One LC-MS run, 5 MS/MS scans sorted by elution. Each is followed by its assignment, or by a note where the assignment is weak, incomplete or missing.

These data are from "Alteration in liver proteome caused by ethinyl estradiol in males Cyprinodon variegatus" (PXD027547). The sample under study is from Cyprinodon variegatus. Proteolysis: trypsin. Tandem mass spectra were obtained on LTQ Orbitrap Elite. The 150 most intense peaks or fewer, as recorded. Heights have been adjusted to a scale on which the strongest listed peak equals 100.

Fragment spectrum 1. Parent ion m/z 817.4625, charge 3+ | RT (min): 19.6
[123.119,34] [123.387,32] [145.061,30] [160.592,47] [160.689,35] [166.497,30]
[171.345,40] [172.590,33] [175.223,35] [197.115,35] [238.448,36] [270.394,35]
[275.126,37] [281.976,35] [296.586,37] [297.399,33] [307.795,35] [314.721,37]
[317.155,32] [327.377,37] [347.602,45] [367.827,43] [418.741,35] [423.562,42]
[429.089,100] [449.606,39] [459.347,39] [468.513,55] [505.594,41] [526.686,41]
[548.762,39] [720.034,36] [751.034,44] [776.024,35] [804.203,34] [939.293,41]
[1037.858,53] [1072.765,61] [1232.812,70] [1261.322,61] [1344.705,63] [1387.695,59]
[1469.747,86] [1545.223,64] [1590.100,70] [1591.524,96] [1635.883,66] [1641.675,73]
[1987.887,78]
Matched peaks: nothing assigned
Best match: none found

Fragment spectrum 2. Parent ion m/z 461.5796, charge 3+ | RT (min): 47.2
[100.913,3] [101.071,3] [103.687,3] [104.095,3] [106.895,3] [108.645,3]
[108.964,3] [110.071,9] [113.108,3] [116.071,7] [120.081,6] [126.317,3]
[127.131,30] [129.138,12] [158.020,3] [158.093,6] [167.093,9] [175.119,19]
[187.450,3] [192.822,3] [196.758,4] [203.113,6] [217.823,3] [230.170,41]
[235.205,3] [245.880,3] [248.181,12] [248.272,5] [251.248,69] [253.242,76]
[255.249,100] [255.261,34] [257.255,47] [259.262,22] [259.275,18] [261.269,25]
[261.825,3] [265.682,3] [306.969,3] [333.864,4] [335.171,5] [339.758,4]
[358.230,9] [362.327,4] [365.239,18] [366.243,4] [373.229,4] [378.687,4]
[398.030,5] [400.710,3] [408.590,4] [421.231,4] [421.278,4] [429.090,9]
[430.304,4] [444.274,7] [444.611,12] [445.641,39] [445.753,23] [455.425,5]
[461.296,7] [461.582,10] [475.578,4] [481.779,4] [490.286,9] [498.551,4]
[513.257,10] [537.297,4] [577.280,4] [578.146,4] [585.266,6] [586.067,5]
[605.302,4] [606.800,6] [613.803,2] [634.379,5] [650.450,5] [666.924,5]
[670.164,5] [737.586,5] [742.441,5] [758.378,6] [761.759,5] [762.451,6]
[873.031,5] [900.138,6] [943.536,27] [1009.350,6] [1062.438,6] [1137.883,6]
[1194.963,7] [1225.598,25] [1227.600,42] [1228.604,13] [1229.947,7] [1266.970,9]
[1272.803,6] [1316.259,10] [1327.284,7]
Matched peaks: nothing assigned
Best match: no peptide assigned

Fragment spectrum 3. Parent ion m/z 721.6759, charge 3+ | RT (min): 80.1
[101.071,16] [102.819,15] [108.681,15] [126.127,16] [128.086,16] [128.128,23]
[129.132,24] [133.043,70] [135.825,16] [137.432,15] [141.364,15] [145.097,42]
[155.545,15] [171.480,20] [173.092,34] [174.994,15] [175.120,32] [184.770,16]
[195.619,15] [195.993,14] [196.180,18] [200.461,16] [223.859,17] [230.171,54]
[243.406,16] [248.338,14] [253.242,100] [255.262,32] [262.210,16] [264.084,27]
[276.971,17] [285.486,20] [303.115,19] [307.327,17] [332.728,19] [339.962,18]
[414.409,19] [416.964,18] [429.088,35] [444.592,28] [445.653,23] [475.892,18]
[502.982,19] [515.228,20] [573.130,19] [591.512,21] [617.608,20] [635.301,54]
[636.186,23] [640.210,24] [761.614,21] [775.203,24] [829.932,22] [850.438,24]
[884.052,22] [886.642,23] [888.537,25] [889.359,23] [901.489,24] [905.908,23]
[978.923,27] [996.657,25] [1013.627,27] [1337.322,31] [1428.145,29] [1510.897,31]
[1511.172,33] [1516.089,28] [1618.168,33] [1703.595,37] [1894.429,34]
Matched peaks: nothing assigned
Best match: unidentified

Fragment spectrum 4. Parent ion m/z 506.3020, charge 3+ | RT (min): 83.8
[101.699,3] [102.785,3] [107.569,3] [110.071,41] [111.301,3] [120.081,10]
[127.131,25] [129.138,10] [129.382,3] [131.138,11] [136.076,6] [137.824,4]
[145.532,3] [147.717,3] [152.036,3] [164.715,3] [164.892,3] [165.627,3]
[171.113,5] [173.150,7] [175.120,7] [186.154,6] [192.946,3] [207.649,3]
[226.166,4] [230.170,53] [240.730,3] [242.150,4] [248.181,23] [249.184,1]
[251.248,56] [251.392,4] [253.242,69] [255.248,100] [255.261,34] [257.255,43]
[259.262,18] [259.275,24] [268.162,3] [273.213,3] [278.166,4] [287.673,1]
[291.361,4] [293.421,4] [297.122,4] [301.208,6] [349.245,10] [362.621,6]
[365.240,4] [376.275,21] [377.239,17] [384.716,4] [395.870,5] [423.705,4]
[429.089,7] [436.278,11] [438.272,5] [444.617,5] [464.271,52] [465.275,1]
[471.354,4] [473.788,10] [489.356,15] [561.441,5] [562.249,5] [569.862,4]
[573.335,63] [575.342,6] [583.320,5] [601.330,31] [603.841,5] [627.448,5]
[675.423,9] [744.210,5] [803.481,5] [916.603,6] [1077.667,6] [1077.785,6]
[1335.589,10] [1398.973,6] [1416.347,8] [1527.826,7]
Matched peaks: nothing assigned
Best match: not identified

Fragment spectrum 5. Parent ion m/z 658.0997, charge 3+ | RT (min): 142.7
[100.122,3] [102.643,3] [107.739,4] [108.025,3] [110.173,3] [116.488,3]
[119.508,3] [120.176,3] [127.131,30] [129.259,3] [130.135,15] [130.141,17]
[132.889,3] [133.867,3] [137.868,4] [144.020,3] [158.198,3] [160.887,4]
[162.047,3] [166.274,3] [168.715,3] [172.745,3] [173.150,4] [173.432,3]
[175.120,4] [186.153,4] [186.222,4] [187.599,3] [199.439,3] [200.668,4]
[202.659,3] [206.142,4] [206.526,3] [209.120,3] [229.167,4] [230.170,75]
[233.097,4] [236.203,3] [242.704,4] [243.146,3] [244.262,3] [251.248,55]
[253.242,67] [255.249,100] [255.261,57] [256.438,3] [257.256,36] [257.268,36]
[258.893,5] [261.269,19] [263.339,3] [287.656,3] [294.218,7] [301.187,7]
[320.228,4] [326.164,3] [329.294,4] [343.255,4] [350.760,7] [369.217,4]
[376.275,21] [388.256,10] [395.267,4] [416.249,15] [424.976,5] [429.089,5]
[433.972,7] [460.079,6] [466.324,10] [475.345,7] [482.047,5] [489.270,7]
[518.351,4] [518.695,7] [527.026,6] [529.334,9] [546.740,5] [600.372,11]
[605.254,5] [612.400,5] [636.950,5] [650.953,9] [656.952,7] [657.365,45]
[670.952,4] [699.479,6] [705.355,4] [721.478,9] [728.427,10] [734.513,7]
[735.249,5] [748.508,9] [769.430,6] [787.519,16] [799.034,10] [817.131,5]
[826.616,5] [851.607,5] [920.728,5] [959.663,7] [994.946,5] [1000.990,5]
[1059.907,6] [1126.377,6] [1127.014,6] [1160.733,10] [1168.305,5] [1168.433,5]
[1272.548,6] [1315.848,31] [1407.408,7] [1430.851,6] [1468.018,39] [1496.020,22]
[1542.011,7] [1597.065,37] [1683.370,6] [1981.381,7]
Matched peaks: nothing assigned
Best match: not identified